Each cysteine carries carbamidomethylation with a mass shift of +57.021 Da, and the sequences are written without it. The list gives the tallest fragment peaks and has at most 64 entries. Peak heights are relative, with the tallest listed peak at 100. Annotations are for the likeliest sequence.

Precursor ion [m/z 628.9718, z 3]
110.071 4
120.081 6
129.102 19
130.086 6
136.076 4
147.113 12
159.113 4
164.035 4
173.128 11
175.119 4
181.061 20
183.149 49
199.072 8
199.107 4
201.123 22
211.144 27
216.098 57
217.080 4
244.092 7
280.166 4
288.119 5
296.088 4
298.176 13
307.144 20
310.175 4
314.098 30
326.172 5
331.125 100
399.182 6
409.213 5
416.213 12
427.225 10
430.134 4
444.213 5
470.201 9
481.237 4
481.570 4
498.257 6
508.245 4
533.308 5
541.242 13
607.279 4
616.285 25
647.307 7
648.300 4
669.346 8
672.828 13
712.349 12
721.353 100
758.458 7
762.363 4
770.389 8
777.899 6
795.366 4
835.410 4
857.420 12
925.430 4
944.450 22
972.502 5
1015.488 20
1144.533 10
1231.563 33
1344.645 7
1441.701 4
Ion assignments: 147.11 y1 +K, 307.14 y2 +C, 541.24 y4 +AY, 669.35 y5 +K, 770.39 y6 +T, 857.42 y7 +S, 944.45 y8 +S, 1015.49 y9 +A, 508.25 y9++, 1144.53 y10 +E, 1231.56 y11 +S, 616.29 y11++, 1441.70 y13 +PL, 721.35 y13++, 777.90 y14++ +I, 835.41 y15++ +D, 216.10 b2 +SQ, 331.13 b3 +D, 444.21 b4 +I, 129.10 y1-H2O, 130.09 y1-NH3, 607.28 y11-H2O++, 712.35 y13-H2O++, 199.07 b2-NH3, 314.10 b3-NH3, 416.21 a4, 173.13 int(LS-CO), 183.15 int(IP-CO), 201.12 int(LS), 211.14 int(IP), 217.08 int(SE), 244.09 int(QD), 280.17 int(PLS-H2O), 288.12 int(SEA), 298.18 int(PLS), 326.17 int(DIP), 498.26 int(PLSEA), 136.08 immonium Y
Putative IDs:
1. SQDIPLSEASSTKAYCK	confident
Chemical formula: C79H129N21O30S
Error: +0.0 ppm
Intensity explained: 82%
Cleavages seen: 13 of 16

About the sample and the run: The sample: run type: standard. Fragmentation was carried out by HCD. Sample: chemically synthesised peptides.